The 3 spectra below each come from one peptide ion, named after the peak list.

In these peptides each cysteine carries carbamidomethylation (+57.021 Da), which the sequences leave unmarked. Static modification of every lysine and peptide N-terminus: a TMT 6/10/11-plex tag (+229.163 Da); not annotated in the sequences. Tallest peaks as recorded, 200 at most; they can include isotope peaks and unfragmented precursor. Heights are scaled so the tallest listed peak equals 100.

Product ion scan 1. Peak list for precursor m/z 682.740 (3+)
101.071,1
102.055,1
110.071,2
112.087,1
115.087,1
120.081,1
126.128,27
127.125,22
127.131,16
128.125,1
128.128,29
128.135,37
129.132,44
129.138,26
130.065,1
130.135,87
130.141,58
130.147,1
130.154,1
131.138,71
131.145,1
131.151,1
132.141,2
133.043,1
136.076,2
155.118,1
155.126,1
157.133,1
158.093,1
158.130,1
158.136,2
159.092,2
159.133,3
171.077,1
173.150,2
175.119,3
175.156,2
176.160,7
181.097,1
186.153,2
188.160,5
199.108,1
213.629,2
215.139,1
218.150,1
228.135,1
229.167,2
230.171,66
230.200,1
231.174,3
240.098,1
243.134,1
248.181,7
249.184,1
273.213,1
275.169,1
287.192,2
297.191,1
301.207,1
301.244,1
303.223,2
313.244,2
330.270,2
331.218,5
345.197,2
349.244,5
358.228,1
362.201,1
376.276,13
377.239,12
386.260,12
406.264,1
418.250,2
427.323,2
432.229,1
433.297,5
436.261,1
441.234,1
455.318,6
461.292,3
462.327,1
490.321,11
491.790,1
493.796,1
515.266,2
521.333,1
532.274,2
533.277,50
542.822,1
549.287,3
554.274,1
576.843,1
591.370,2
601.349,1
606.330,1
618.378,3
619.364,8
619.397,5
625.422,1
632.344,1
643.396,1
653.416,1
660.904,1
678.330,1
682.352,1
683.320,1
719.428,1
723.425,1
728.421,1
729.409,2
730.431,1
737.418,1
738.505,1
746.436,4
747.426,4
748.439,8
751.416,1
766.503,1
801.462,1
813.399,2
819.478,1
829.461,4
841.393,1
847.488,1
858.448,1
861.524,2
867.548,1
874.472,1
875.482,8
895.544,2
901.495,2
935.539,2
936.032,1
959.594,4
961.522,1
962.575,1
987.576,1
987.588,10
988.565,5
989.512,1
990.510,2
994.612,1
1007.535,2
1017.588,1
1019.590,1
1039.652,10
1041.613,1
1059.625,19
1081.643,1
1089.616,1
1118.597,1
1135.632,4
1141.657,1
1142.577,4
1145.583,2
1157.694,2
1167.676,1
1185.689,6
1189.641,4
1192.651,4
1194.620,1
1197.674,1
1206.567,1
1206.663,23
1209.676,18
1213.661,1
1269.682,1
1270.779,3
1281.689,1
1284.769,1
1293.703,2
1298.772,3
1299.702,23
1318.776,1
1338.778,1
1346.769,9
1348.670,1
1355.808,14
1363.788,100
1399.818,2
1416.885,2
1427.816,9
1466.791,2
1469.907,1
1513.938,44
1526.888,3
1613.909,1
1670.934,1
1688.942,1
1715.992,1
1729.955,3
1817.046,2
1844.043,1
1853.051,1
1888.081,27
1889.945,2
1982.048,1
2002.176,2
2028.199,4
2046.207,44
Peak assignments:
130.135 reporter
131.138 reporter
230.171 tag ion
130.141 reporter
533.277 b(3)
2046.207 precursor
129.132 reporter
1513.938 y(10)
128.135 reporter
128.128 reporter
126.128 reporter
129.138 reporter
127.125 reporter
1059.625 y(8)
127.131 reporter
376.276 y(1)
987.588 b(5)
1427.816 b(9)
748.439 y(5)
1185.689 b(7)
331.218 b(1)
433.297 y(2)
619.397 y(4)
959.594 a(5)
1270.779 a(8)
231.174 tag ion isotope
1526.888 b(10)
1298.772 b(8)
418.250 b(2)
1157.694 a(7)
861.524 y(6)
895.544 int PKPTIE
1416.885 y(9)
1399.818 a(9)
303.223 a(1)
132.141 reporter isotope
515.266 b(3)-H2O
962.575 y(7)
131.145 reporter
441.234 int PTIE
766.503 int PKPTI
1613.909 b(11)
730.431 y(5)-H2O
130.147 reporter
653.416 int PKPT
1041.613 y(8)-H2O
131.151 reporter
1715.992 y(12)
1167.676 b(7)-H2O
542.822 b(6) 2+
1670.934 b(12)
102.055 Imm-E
128.125 reporter
Best match: TSDPKPTIEVSGK 0.99
Calculated mass: 2045.1977 Da; Share of listed intensity explained: 61%; Protein's organism: Homo sapiens; Peptide ends: one end was not made by the enzyme

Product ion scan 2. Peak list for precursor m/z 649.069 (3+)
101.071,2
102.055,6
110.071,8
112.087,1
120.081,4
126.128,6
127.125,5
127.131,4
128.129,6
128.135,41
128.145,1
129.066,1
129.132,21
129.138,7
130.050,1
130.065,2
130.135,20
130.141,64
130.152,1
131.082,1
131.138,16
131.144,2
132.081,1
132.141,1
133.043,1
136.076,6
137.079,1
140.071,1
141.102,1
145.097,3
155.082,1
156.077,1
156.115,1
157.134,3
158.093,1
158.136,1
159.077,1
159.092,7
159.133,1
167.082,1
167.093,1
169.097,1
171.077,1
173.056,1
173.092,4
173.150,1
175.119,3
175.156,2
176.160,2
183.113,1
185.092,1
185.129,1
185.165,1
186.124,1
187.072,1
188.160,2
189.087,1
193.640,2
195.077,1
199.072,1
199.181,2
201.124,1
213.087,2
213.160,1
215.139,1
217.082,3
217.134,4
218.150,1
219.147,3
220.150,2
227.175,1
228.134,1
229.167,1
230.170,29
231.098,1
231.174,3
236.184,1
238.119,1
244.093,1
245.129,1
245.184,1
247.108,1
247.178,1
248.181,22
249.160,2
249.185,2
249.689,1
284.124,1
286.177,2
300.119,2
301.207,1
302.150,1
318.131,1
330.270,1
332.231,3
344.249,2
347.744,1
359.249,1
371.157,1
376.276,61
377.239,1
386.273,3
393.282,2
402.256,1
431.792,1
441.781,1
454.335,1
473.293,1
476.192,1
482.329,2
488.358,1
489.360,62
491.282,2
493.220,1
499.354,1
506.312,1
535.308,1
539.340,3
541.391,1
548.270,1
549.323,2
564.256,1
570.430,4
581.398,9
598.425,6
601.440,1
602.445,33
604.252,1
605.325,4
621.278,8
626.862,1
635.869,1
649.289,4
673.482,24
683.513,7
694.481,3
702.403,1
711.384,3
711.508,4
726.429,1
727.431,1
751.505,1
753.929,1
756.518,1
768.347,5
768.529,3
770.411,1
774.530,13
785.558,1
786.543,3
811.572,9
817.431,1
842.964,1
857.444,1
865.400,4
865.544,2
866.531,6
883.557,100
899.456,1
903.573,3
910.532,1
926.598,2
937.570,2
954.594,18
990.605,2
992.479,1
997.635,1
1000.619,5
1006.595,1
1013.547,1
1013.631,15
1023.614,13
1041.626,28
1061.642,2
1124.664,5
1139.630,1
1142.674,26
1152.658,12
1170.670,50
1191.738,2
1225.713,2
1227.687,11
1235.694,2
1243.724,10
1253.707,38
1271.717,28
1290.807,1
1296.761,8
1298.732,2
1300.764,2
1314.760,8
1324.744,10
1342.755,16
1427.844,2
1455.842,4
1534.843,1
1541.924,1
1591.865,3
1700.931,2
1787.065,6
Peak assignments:
883.557 b(6)
130.141 reporter
489.360 y(2)
376.276 y(1)
1170.670 b(9)
128.135 reporter
1253.707 b(10)-H2O
602.445 y(3)
230.170 tag ion
1041.626 b(8)
1271.717 b(10)
1142.674 a(9)
673.482 y(4)
129.132 reporter
130.135 reporter
954.594 b(7)
1342.755 b(11)
131.138 reporter
1013.631 a(8)
1023.614 b(8)-H2O
774.530 y(5)
1152.658 b(9)-H2O
1324.744 b(11)-H2O
1243.724 a(10)
581.398 b(3)-NH3
1314.760 a(11)
683.513 a(4)
129.138 reporter
128.129 reporter
126.128 reporter
866.531 b(6)-NH3
598.425 b(3)
102.055 Imm-E
127.125 reporter
570.430 a(3)
127.131 reporter
1455.842 b(12)
711.508 b(4)
173.092 int TA
768.529 b(5)
694.481 b(4)-NH3
145.097 int TA-CO
386.273 b(1)
217.082 int SE
903.573 y(6)
231.174 tag ion isotope
157.134 int AL-CO
300.119 int SET-H2O
1061.642 y(8)
1427.844 y(12)-H2O
482.329 b(2)-NH3
199.181 int LL-CO
131.144 reporter
937.570 b(7)-NH3
286.177 int TAL
213.087 int ET-H2O
990.605 y(7)
193.640 b(1) 2+
926.598 a(7)
865.544 b(6)-H2O
185.129 int AL
318.131 int SET
751.505 b(5)-NH3
347.744 b(4)-NH3 2+
187.072 int DA
189.087 int SE-CO
359.249 y(1)-NH3
159.077 int AS
499.354 b(2)
155.082 int TA-H2O
245.184 y(2) 2+
185.165 int IV-CO
244.093 int GDA
231.098 int ET
199.072 int SE-H2O
227.175 int LL
756.518 y(5)-H2O
132.141 reporter isotope
213.160 int IV
173.056 int GD
112.087 Imm-R-NH3
131.082 int AS-CO
Best match: RIVIGDASETALLK at M+1 0.99
Calculated mass: 1943.1821 Da; Share of listed intensity explained: 79%; Protein's organism: Homo sapiens

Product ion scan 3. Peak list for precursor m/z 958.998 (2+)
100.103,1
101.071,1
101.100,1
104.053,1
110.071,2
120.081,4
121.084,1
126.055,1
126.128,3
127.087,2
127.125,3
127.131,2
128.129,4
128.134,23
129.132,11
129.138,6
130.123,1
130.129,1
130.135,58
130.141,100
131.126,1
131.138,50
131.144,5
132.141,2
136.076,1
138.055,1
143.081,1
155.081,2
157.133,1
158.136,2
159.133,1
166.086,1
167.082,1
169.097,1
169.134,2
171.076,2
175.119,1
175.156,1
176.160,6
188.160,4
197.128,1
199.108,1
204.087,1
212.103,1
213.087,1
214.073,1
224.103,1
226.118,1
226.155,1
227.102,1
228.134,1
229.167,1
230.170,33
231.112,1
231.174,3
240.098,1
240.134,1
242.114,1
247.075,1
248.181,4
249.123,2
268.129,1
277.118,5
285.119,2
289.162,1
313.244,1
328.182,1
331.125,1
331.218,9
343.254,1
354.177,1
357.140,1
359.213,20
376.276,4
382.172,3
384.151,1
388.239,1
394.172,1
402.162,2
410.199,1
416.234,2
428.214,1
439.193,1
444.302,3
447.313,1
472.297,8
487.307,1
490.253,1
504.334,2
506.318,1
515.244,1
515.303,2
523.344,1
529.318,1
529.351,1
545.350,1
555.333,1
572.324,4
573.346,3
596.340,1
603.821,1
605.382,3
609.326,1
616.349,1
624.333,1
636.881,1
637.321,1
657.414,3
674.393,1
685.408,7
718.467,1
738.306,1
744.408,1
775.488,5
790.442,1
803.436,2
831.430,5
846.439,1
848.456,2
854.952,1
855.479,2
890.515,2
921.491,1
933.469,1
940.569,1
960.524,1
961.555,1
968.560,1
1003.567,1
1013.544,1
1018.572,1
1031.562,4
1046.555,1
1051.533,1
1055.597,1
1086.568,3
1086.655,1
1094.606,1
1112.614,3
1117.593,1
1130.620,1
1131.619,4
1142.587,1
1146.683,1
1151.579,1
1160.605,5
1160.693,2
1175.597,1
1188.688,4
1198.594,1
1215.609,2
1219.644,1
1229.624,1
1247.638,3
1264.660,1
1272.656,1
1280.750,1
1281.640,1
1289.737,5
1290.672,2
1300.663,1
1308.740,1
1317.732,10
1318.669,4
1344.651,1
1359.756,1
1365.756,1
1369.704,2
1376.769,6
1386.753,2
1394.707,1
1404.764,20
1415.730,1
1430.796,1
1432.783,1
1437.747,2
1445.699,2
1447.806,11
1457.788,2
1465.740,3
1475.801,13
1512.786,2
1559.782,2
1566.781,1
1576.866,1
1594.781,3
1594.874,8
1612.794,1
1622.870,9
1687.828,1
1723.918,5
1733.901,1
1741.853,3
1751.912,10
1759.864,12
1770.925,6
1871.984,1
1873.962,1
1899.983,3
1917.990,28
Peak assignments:
130.141 reporter
130.135 reporter
131.138 reporter
230.170 tag ion
128.134 reporter
359.213 b(1)
1404.764 b(8)
1475.801 b(9)
129.132 reporter
1447.806 a(9)
1751.912 b(11)
1317.732 b(7)
331.218 a(1)
1622.870 b(10)
1594.874 a(10)
472.297 b(2)
129.138 reporter
1376.769 a(8)
1289.737 a(7)
831.430 b(5)
131.144 reporter
277.118 y(2)-H2O
1723.918 a(11)
1188.688 b(6)
128.129 reporter
120.081 Imm-F
126.128 reporter
444.302 a(2)
1086.568 y(7)
231.174 tag ion isotope
573.346 b(3)
127.125 reporter
1445.699 y(10)
127.131 reporter
1457.788 b(9)-H2O
803.436 a(5)
1386.753 b(8)-H2O
1215.609 y(8)
1160.693 a(6)
132.141 reporter isotope
1344.651 y(9)
130.129 reporter
166.086 y(1)
1733.901 b(11)-H2O
545.350 a(3)
616.349 int EEK
555.333 b(3)-H2O
1198.594 y(8)-NH3
121.084 Imm-F isotope
Best match: ELTEEKESAFEF 0.99
Calculated mass: 1915.9821 Da; Share of listed intensity explained: 67%; Protein's organism: Homo sapiens; Peptide ends: one end was not made by the enzyme

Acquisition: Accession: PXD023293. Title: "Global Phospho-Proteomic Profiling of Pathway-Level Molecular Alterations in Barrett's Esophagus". Derived from Homo sapiens. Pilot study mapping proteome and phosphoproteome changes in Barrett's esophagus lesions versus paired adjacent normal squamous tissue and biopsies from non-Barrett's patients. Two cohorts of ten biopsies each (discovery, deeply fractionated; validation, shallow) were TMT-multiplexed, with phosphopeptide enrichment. Biopsies lysed in 8 M urea, homogenized, reduced/alkylated, trypsin digested, TMT-11plex labelled and pooled; offline reverse-phase fractionation (discovery cohort); TiO2 phosphopeptide enrichment; Easy nLC 1200 nanoflow LC on Q Exactive HF-X, HCD; MaxQuant search. Proteins were proteolysed with trypsin. The instrument was Q Exactive HF-X. Fragments with a clear isotope pattern were recalculated as singly charged ions.